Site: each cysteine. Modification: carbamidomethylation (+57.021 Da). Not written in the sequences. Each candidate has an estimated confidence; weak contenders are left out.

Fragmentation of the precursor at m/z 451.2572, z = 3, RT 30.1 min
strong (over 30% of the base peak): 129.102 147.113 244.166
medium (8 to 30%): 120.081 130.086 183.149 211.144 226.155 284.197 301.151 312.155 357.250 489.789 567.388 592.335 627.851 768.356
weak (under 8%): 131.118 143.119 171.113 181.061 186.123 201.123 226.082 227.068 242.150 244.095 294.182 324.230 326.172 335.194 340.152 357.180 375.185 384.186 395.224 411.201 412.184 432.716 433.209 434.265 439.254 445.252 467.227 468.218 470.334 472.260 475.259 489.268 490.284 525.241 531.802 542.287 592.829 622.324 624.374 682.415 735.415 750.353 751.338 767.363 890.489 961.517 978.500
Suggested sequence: QDIQGKDPIIPK (confidence 0.99)
PTMs: none; Elemental formula: C60H102N16O19; Theoretical neutral mass: 1350.7507 Da; Share of listed intensity explained: 70%; Bond coverage: 9 of 11; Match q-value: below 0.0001; From protein: Haptoglobin (hp, A0A1Z1ED57); Observed mass: 1350.750 Da; Order taken from the database: Q1-D2, G5-K6
Annotated peaks:
m/z 244.166: y2
m/z 129.102: y1-18
m/z 147.113: y1
m/z 768.356: b7-17
m/z 567.388: y5
m/z 226.155: y2-18
m/z 357.250: y3
m/z 211.144: int(PI)
m/z 284.197: y5^2+
m/z 130.086: y1-17
m/z 183.149: int(PI-28)
m/z 489.789: y9-17^2+
m/z 301.151: int(GKD)
m/z 186.123: int(GK)
m/z 445.252: p-18^3+
m/z 326.172: int(DPI)
m/z 384.186: b7-18^2+
m/z 434.265: y8^2+
m/z 767.363: b7-18
m/z 682.415: y6
m/z 340.152: b3-17
m/z 226.082: b2-18
m/z 467.227: b4-18
m/z 357.180: b3
m/z 324.230: int(PII)
m/z 432.716: b8-18^2+
m/z 244.095: b2
m/z 433.209: b8-17^2+
m/z 242.150: int(IQ)
m/z 227.068: b2-17
m/z 470.334: y4
m/z 439.254: int(DPII)

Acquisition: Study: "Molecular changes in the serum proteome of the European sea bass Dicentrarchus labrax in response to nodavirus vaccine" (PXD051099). Taxonomy: Dicentrarchus labrax. Sample details: material: blood serum. enzyme=trypsin. Analysis was carried out on Orbitrap Exploris 480.